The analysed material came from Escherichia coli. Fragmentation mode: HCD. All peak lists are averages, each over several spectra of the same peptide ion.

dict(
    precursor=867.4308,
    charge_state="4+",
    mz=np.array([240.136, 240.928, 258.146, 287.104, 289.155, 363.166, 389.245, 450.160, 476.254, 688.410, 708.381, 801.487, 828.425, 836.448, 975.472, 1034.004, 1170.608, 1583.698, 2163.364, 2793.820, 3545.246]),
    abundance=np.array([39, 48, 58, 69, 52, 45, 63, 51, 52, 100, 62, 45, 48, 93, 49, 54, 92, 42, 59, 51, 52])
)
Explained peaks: 258.146 y(2)-H2O, 389.245 y(3), 688.410 y(5), 801.487 y(6), 828.425 b(7), 1034.004 y(17)++
Best match: VDQDKLEQDLTDAGFEREDIYNALLWLEK (0.60)